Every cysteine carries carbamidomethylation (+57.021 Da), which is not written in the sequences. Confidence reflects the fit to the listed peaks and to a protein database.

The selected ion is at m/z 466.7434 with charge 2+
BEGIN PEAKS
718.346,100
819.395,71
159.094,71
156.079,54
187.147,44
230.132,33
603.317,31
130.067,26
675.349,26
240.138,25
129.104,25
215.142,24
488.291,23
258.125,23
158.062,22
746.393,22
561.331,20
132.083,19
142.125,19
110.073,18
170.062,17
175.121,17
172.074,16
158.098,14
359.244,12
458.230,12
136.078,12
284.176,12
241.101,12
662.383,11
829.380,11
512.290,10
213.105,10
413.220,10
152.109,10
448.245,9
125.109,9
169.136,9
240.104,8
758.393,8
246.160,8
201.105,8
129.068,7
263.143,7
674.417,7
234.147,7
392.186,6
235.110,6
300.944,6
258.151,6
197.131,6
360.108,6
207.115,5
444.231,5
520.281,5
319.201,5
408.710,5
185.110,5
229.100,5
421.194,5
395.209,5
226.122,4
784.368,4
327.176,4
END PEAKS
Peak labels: 110.073 (imm. H), 136.078 (imm. Y), 156.079 (y1), 159.094 (imm. W), 230.132 (a2), 258.125 (b2), 284.176 (y2), 392.186 (int(YVE)), 395.209 (y3-18), 413.220 (y3), 421.194 (b3), 458.230 (parent-17^2+), 512.290 (y4), 520.281 (int(YVEK)), 675.349 (y5), 746.393 (y6)
Call: WAYVEKH
Certainty: 0.99
PTMs: none
Elemental formula: C45H61N11O11
Calculated monoisotopic mass: 931.4552 Da
Precursor error: +18.3 ppm
Share of listed intensity explained: 31%
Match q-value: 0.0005
Observed mass: 931.472 Da

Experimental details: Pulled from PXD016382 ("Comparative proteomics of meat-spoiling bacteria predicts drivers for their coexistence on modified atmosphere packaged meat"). Conditions of this sample: material: bacterial cells; medium: meat simulation medium; time: exponential growth phase. The digesting enzyme was trypsin. Instrument and fragmentation method: Q Exactive HF-X, HCD.